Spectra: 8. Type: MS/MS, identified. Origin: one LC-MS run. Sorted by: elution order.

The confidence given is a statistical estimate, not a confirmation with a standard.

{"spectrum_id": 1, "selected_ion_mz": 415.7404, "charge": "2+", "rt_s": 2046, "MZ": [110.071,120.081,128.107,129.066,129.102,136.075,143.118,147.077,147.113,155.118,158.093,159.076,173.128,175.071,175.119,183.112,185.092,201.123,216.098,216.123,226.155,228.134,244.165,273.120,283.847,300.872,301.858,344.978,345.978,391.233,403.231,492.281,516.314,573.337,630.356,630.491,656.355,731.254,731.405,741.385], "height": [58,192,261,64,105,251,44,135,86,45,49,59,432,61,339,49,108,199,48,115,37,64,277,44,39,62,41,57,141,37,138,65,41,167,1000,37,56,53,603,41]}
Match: VTGGLLDR
How sure: almost certain
Other contenders: -
Calculated mass: 829.4658 Da
Share of listed intensity explained: 58%
Protein: Ankyrin-3 (ANK3, Q12955)
Peak labels: 175.119 -> y(1)+, 403.231 -> y(3)+, 516.314 -> y(4)+, 573.337 -> y(5)+, 630.356 -> y(6)+, 731.405 -> y(7)+, 201.123 -> b(2)+, 656.355 -> b(7)+, 158.093 -> y(1)-NH3+, 273.120 -> y(2)-NH3+, 183.112 -> b(2)-H2O+, 173.128 -> a(2)+, 159.076 -> int(TG), 216.098 -> int(TGG), 228.134 -> int(GGL)

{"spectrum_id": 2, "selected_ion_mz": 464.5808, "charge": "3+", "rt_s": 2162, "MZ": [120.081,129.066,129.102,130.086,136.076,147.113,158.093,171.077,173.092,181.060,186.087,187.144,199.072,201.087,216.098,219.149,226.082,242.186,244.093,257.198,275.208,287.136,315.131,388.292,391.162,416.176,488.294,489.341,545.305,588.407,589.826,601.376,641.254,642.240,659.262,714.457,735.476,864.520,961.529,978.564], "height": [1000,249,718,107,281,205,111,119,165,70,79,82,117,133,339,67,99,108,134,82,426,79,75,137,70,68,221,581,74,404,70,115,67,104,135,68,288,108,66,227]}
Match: QEYEQLIAKNR
How sure: highly likely
Other contenders: -
Calculated mass: 1390.7205 Da
Share of listed intensity explained: 10%
Protein: Keratin, type I cytoskeletal 9 (KRT9, P35527)
Peak labels: 488.294 -> y(4)+, 601.376 -> y(5)+, 714.457 -> y(6)+, 158.093 -> y(1)-NH3+, 136.076 -> imm(Y)
Another precursor seems to contribute: TNAENEFVTIKK, charge 3, m/z 465.25; its peaks: 147.113 -> y(1)+, 216.098 -> b(2)+, 275.208 -> y(2)+, 287.136 -> b(3)+, 388.292 -> y(3)+, 416.176 -> b(4)+, 489.341 -> y(4)+, 588.407 -> y(5)+, 659.262 -> b(6)+, 735.476 -> y(6)+, 864.520 -> y(7)+, 978.564 -> y(8)+

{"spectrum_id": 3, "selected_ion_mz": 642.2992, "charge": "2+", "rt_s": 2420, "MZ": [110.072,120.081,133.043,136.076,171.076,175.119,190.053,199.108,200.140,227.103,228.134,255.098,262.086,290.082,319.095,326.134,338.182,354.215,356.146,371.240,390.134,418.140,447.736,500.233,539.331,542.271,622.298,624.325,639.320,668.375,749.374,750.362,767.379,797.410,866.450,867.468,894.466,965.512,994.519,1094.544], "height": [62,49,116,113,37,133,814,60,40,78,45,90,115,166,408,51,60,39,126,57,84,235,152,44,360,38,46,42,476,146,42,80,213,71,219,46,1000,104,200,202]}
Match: [+42.0106]-M[+15.9949]EAPEEPAPVR
How sure: almost certain
Other contenders: -
Calculated mass: 1282.5864 Da
Share of listed intensity explained: 62%
Protein: Multidrug and toxin extrusion protein 1 (SLC47A1, Q96FL8)
Peak labels: 175.119 -> y(1)+, 371.240 -> y(3)+, 539.331 -> y(5)+, 668.375 -> y(6)+, 797.410 -> y(7)+, 894.466 -> y(8)+, 447.736 -> y(8)++, 965.512 -> y(9)+, 1094.544 -> y(10)+, 190.053 -> b(1)+, 319.095 -> b(2)+, 390.134 -> b(3)+, 354.215 -> y(3)-NH3+, 255.098 -> b(2)-CH4SO+, 326.134 -> b(3)-CH4SO+, 199.108 -> int(PE-CO), 227.103 -> int(PE), 356.146 -> int(PEE)

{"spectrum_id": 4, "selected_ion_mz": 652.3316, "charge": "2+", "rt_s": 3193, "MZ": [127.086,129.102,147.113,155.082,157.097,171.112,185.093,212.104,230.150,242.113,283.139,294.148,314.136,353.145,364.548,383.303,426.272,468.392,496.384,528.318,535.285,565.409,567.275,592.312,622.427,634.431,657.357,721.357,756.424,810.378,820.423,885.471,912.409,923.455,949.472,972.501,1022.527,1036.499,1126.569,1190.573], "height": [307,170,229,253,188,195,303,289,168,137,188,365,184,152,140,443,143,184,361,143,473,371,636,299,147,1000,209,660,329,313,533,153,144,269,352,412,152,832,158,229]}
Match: IGPSEVENALM[+15.9949]K
How sure: almost certain
Other contenders: -
Calculated mass: 1302.6490 Da
Share of listed intensity explained: 52%
Protein: Acyl-coenzyme A synthetase ACSM2B, mitochondrial (ACSM2B, Q68CK6)
Peak labels: 147.113 -> y(1)+, 294.148 -> y(2)+, 592.312 -> y(5)+, 721.357 -> y(6)+, 820.423 -> y(7)+, 949.472 -> y(8)+, 1036.499 -> y(9)+, 567.275 -> y(10)++, 1190.573 -> y(11)+, 171.112 -> b(2)+, 129.102 -> y(1)-H2O+, 230.150 -> y(2)-CH4SO+, 528.318 -> y(5)-CH4SO+, 657.357 -> y(6)-CH4SO+, 756.424 -> y(7)-CH4SO+, 885.471 -> y(8)-CH4SO+, 972.501 -> y(9)-CH4SO+, 1126.569 -> y(11)-CH4SO+, 242.113 -> int(GPS), 314.136 -> int(PSE)

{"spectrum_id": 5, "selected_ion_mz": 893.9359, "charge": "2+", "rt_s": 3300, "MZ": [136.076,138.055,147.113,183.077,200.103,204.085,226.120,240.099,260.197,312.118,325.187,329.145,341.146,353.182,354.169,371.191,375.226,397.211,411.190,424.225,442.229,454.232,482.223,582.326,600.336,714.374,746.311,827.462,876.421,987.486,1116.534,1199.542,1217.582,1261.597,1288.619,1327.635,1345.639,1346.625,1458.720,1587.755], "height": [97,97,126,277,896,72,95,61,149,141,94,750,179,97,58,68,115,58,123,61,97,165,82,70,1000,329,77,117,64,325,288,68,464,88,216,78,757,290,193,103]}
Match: AQELGATEC[+57.0215]LNPQDLK
How sure: almost certain
Other contenders: -
Calculated mass: 1785.8567 Da
Share of listed intensity explained: 86%
Protein: Alcohol dehydrogenase 6 (ADH6, P28332)
Peak labels: 147.113 -> y(1)+, 260.197 -> y(2)+, 375.226 -> y(3)+, 600.336 -> y(5)+, 714.374 -> y(6)+, 827.462 -> y(7)+, 987.486 -> y(8)+, 1116.534 -> y(9)+, 1217.582 -> y(10)+, 1288.619 -> y(11)+, 1345.639 -> y(12)+, 1458.720 -> y(13)+, 1587.755 -> y(14)+, 200.103 -> b(2)+, 329.145 -> b(3)+, 442.229 -> b(4)+, 582.326 -> y(5)-H2O+, 1327.635 -> y(12)-H2O+, 183.077 -> b(2)-NH3+, 312.118 -> b(3)-NH3+, 482.223 -> b(5)-NH3+, 226.120 -> int(PQ), 325.187 -> int(LNP), 341.146 -> int(PQD), 353.182 -> int(QEL-H2O), 371.191 -> int(QEL), 454.232 -> int(PQDL)

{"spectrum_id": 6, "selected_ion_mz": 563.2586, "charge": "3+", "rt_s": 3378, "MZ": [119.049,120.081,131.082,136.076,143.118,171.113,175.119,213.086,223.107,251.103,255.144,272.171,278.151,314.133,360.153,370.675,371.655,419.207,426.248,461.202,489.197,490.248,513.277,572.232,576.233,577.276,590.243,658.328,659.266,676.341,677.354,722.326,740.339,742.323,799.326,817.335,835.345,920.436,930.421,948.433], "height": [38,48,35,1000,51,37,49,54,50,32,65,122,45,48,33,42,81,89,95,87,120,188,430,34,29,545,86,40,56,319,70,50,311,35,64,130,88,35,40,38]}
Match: TPDFESTGLYSAM[+15.9949]PR
How sure: almost certain
Other contenders: -
Calculated mass: 1686.7559 Da
Share of listed intensity explained: 90%
Protein: Glycine amidinotransferase, mitochondrial (GATM, P50440)
Peak labels: 175.119 -> y(1)+, 272.171 -> y(2)+, 419.207 -> y(3)+, 490.248 -> y(4)+, 577.276 -> y(5)+, 740.339 -> y(6)+, 370.675 -> y(6)++, 314.133 -> b(3)+, 461.202 -> b(4)+, 590.243 -> b(5)+, 835.345 -> b(8)+, 948.433 -> b(9)+, 255.144 -> y(2)-NH3+, 426.248 -> y(4)-CH4SO+, 513.277 -> y(5)-CH4SO+, 676.341 -> y(6)-CH4SO+, 722.326 -> y(6)-H2O+, 572.232 -> b(5)-H2O+, 659.266 -> b(6)-H2O+, 817.335 -> b(8)-H2O+, 930.421 -> b(9)-H2O+, 171.113 -> a(2)+, 920.436 -> a(9)+, 213.086 -> int(PD), 223.107 -> int(YS-CO), 251.103 -> int(YS), 360.153 -> int(PDF), 489.197 -> int(PDFE), 576.233 -> int(PDFES), 120.081 -> imm(F), 136.076 -> imm(Y)

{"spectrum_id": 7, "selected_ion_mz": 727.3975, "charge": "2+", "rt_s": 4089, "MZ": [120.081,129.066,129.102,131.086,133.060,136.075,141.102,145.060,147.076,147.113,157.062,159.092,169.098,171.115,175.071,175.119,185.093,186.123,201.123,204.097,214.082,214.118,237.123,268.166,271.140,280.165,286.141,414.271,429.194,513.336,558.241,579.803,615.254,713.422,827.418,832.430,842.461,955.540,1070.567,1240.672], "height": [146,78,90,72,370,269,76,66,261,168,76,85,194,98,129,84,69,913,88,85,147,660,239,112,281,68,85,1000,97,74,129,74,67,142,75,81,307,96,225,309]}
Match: NVGLDIEAEVPAVK
How sure: almost certain
Other contenders: -
Calculated mass: 1452.7824 Da
Share of listed intensity explained: 64%
Protein: T-complex protein 1 subunit theta (CCT8, P50990)
Peak labels: 147.113 -> y(1)+, 414.271 -> y(4)+, 513.336 -> y(5)+, 713.422 -> y(7)+, 842.461 -> y(8)+, 955.540 -> y(9)+, 1070.567 -> y(10)+, 1240.672 -> y(12)+, 214.118 -> b(2)+, 271.140 -> b(3)+, 129.102 -> y(1)-H2O+, 186.123 -> a(2)+, 141.102 -> int(PA-CO), 169.098 -> int(PA), 171.115 -> int(GL), 268.166 -> int(VPA), 286.141 -> int(GLD), 429.194 -> int(DIEA)

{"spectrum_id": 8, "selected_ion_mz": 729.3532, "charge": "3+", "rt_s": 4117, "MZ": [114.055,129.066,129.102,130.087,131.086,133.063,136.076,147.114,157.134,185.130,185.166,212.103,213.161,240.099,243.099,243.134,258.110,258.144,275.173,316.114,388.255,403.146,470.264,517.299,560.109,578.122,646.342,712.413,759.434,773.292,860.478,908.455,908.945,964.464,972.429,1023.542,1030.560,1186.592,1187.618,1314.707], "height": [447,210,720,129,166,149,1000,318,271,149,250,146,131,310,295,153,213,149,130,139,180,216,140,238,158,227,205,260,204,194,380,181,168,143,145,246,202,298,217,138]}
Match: [+42.0106]-AEQSDEAVKYYTLEEIQK
How sure: almost certain
Other contenders: -
Calculated mass: 2185.0427 Da
Share of listed intensity explained: 67%
Protein: Cytochrome b5 (CYB5A, P00167)
Peak labels: 147.114 -> y(1)+, 275.173 -> y(2)+, 388.255 -> y(3)+, 517.299 -> y(4)+, 646.342 -> y(5)+, 759.434 -> y(6)+, 860.478 -> y(7)+, 1023.542 -> y(8)+, 1186.592 -> y(9)+, 1314.707 -> y(10)+, 908.455 -> y(15)++, 114.055 -> b(1)+, 243.099 -> b(2)+, 773.292 -> b(7)+, 129.102 -> y(1)-H2O+, 130.087 -> y(1)-NH3+, 258.144 -> y(2)-NH3+, 240.099 -> int(EQ-H2O), 243.134 -> int(LE), 258.110 -> int(EQ), 316.114 -> int(DEA), 403.146 -> int(SDEA), 136.076 -> imm(Y)

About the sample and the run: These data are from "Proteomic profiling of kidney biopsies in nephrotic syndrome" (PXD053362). The sample originates from Homo sapiens. Sample conditions: material: laser-microdissected kidney biopsy tissue (FFPE); clinical group: idiopathic nephrotic syndrome. The protease used was trypsin. MS instrument: Orbitrap Exploris 480 | fragmentation: HCD.